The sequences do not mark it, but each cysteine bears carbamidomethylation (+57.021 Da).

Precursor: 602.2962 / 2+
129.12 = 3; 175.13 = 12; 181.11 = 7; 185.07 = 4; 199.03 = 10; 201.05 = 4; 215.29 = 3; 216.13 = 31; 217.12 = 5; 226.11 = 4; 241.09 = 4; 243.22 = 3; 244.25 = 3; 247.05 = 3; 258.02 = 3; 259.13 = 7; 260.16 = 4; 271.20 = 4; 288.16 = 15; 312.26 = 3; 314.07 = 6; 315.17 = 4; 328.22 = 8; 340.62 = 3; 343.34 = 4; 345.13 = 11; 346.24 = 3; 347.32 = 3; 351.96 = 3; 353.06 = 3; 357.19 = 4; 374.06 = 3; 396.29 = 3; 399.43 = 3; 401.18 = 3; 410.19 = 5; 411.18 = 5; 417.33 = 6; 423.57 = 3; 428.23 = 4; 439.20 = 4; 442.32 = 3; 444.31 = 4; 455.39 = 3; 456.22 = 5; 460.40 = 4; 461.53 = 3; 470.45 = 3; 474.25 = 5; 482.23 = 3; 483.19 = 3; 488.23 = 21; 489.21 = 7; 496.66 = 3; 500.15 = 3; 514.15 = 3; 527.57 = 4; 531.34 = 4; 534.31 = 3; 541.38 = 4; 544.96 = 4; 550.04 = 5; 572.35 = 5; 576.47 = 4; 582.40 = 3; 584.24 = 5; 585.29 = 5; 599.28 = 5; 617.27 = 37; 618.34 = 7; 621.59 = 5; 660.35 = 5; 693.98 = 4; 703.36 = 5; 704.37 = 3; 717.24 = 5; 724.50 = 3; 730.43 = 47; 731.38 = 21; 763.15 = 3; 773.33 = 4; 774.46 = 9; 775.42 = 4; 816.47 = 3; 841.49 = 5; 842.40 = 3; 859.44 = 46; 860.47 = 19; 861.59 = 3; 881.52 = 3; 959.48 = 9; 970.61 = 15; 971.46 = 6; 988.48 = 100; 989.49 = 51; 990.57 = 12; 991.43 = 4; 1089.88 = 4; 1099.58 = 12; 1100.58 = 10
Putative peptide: SQEELEAEIR [99%]
Modifications: none
Backbone bonds with an ion: 8 of 9
Peak labels:
175.13  y1
199.03  b2-NH3
216.13  b2
271.20  y2-NH3
288.16  y2
328.22  b3-NH3
345.13  b3
417.33  y3
456.22  b4-H2O
474.25  b4
488.23  y4
489.21  y4+i
599.28  y5-H2O
617.27  y5
618.34  y5+i
730.43  y6
731.38  y6+i
841.49  y7-H2O
859.44  y7
860.47  y7+i
988.48  y8
989.49  y8+i
1099.58  y9-NH3
1100.58  y9-NH3+i

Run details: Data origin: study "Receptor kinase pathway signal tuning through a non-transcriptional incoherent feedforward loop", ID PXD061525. The origin of the sample is Arabidopsis thaliana. Sample details: treatment: CLE45 peptide; material: roots; dose: 20 nM; time: 3 h treatment; extract: anti-GFP immunoprecipitate, gel lane 15-250 kDa. Proteolysis was carried out with trypsin. The measurements were made on Orbitrap Fusion. Expect fragment mass errors of up to 0.5 m/z.